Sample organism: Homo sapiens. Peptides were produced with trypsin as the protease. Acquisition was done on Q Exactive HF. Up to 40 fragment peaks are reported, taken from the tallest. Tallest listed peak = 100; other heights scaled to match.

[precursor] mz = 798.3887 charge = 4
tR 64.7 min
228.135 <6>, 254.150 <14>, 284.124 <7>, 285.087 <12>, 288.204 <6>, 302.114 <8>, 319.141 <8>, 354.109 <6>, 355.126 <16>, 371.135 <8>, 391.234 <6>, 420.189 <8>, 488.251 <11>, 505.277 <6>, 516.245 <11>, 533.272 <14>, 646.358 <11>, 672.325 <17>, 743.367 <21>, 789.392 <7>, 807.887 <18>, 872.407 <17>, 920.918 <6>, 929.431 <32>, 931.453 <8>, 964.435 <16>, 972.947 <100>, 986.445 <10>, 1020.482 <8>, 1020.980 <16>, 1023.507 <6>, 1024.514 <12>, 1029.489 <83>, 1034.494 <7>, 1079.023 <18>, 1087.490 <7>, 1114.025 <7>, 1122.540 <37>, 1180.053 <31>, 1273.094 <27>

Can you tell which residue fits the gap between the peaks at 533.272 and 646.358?
Gap of 113.086 observed, consistent with residue mass 113.084 for leucine or isoleucine (L/I).

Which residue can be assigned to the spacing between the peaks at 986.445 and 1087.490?
The gap comes to 101.045. The residue that fits is threonine (T), residue mass 101.048.

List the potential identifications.
LTGFNIWDSVLSNEEIRETGGAESC[Carbamidomethyl]HIR - 99%

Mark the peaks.
228.14 -> NI internal, 254.15 -> b3-H2O, 288.20 -> y2, 302.11 -> WD internal, 319.14 -> GFN internal, 420.19 -> TGFN internal, 505.28 -> a5, 516.25 -> b5-NH3, 533.27 -> b5, 646.36 -> b6, 672.33 -> y5, 743.37 -> y13²⁺, 807.89 -> y14²⁺, 872.41 -> y7, 920.92 -> y16-NH3²⁺, 929.43 -> y8, 964.44 -> y17-NH3²⁺, 972.95 -> y17²⁺, 986.45 -> y9, 1020.48 -> y18-H2O²⁺, 1020.98 -> y18-NH3²⁺, 1029.49 -> y18²⁺, 1034.49 -> b9, 1079.02 -> y19²⁺, 1087.49 -> y10, 1114.03 -> y20-NH3²⁺, 1122.54 -> y20²⁺, 1180.05 -> y21²⁺, 1273.09 -> y22²⁺